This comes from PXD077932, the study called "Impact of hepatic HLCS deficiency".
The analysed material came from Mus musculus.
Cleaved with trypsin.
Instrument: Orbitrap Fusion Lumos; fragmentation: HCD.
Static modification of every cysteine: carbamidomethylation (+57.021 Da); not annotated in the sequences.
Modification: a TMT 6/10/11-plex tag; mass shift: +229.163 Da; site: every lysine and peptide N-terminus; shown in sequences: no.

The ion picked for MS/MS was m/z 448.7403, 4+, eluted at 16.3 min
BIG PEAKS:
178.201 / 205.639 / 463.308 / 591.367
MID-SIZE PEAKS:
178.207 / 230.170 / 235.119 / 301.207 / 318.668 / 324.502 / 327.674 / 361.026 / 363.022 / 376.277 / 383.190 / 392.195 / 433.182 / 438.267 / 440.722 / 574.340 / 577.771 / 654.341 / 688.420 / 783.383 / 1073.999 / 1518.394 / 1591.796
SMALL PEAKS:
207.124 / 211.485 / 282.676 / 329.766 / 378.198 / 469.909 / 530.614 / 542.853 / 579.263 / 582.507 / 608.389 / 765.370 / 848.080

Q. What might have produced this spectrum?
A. AHTDEPHSPQSK (very high, 99%)

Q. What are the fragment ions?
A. 207.124: internal-PH-CO, 230.170: whole tag, 235.119: internal-PH, 301.207: b1, 318.668: b4-H2O++, 327.674: b4++, 376.277: y1, 383.190: b5-H2O++, 392.195: b5++, 438.267: b2, 440.722: b6++, 463.308: y2, 574.340: y3-NH3, 591.367: y3, 654.341: b4, 688.420: y4, 765.370: b5-H2O, 783.383: b5

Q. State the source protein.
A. Zinc phosphodiesterase ELAC protein 2 (Elac2, Q80Y81), residues 808 to 819.